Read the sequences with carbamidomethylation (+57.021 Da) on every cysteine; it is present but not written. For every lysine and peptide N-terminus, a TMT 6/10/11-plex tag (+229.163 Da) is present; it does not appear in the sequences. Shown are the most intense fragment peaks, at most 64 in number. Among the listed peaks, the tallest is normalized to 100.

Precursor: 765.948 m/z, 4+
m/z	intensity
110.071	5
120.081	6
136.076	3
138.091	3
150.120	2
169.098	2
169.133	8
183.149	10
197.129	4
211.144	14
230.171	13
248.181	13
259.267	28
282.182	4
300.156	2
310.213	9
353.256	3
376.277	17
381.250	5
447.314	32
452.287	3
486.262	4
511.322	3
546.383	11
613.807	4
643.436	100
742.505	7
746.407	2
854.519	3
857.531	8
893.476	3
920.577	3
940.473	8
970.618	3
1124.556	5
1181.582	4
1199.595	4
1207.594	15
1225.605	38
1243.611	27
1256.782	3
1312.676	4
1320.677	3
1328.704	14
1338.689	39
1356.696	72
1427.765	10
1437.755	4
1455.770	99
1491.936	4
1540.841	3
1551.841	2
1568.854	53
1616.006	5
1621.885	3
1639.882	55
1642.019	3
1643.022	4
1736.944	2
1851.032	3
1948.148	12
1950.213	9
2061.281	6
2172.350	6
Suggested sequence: HSTGGVGDTTTLVLAPLVAALDVPVAK
Estimated confidence: almost certain, 99%
Modified residues: only the fixed ones
Chemical formula: C132[13C]8H236N32[15N]2O41
Calculated mass: 3059.7636 Da
Cleavages seen: 14 of 26
Protein match: Pyrimidine-nucleoside phosphorylase (pdp, P39142)
Position in protein: 82-108
Precursor neutral mass: 3059.763 Da
Residues the ladder does not order: H1-D8, L17-A20
What each peak is: y4 = 643.436, b13 = 1455.770, b12 = 1356.696, b15 = 1639.882, b14 = 1568.854, b12-H2O = 1338.689, b11-H2O = 1225.605, y2 = 447.314, b11 = 1243.611, y1 = 376.277, a12 = 1328.704, internal PL = 211.144, cleaved tag = 230.171, y3 = 546.383, a13 = 1427.765, internal PL-CO = 183.149, internal PLV = 310.213, y6 = 857.531, b8 = 940.473, internal VP-CO = 169.133, y5 = 742.505, internal VLAP = 381.250, b10-H2O = 1124.556, imm H = 110.071, b13-H2O = 1437.755, internal VP = 197.129, internal LAP = 282.182, internal PLVAA = 452.287, y7 = 970.618, b15-H2O = 1621.885, internal ALD = 300.156, b16 = 1736.944, internal AP = 169.098

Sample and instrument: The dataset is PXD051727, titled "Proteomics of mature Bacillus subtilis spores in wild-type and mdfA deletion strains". Sample from Bacillus subtilis PY79. Recorded for this sample: strain: PY79; material: mature spores; extract: high pH reversed-phase peptide fraction; fraction: 7. Protease for the digest: trypsin. The instrument used was Orbitrap Fusion.